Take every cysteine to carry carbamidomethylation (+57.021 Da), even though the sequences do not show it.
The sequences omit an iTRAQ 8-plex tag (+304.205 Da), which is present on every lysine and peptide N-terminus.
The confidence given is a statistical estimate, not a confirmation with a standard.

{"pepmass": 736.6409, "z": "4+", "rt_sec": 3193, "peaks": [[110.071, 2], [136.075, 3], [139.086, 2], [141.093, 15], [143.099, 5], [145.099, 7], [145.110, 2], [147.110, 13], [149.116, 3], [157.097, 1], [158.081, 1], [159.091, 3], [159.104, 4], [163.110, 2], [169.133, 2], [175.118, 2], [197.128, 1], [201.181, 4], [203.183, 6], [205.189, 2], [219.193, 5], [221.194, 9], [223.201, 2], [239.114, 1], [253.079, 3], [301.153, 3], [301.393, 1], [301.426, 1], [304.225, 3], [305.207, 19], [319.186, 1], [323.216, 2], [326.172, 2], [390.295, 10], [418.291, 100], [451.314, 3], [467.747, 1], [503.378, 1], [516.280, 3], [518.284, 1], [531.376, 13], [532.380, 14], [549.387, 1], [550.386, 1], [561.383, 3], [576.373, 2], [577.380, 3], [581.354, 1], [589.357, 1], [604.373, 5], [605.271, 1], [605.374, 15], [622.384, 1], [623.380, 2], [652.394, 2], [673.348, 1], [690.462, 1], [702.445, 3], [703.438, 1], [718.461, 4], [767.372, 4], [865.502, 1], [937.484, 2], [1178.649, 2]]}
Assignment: NLGLYGQQIPVEYGGLGLGATEYAR (0.90)
Modified residues: only the fixed ones
Theoretical neutral mass: 2942.5445 Da
Precursor error: -3.4 ppm
Intensity explained: 5%
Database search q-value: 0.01
Protein match: Uncharacterized protein (C7M84_000468, A0A3R7PS20)
Location: 140-164
Measured neutral mass: 2942.534 Da
Stretches of unproven order: N1-G3, G6-Q8, I9-L16, G17-L18, G19-A24
Marked peaks: 136.075 [immonium Y] | 175.118 [y1] | 589.357 [b3] | 702.445 [b4] | 767.372 [y7] | 865.502 [b5] | 937.484 [y9] | 1178.649 [b8]

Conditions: The sample analysed here came from Penaeus vannamei. Experimental condition: material: hepatopancreas; treatment: white spot syndrome virus infection; time: 12 h post infection. Digestion was done with trypsin. Spectra from Q Exactive HF.